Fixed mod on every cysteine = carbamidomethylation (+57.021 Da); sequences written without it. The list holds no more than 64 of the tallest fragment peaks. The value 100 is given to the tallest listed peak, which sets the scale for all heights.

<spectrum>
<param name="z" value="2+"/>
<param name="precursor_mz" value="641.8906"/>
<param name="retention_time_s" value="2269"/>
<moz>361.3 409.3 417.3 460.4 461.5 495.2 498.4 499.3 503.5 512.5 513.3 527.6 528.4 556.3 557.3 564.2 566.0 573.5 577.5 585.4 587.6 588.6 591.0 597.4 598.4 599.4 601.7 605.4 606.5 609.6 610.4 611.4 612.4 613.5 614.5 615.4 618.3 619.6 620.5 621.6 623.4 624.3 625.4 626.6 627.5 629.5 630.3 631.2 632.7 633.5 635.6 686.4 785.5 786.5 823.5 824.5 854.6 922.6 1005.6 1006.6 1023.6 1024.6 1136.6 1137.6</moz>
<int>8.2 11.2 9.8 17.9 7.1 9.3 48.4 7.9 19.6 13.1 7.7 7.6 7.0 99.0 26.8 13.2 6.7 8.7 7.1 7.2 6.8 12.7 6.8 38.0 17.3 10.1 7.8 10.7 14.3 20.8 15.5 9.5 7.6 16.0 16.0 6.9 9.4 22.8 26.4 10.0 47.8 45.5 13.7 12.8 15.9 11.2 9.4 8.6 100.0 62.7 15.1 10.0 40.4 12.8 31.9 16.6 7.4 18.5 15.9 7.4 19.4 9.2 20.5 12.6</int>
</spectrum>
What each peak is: y3 +TIK at 361.3; y4 +V at 460.4; y6 +PE at 686.4; y7 +V at 785.5; y10(2+) +LID at 564.2; b4 at 498.4; b5 +V at 597.4; b7 +PE at 823.5; b8 +V at 922.6; b9 +T at 1023.6; b10 +I at 1136.6; b9-18 at 1005.6; precursor-18(2+) at 632.7; y4 M+1 at 461.5; b4 M+1 at 499.3; b5 M+1 at 598.4; y7 M+1 at 786.5; b7 M+1 at 824.5; b9 M+1 at 1024.6; b10 M+1 at 1137.6
Match: RLIDVPEVTIK
P(correct): 99%
Other contenders: none close
Modifications: none
Molecular formula: C58H103N15O17
Precursor neutral mass: 1281.767 Da

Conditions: Sample details: run type: standard; material: synthetic tryptic peptide pool. Instrument: Orbitrap Fusion ETD, CID. Fragment m/z values are accurate only to about 0.5. Sample: chemically synthesised peptides.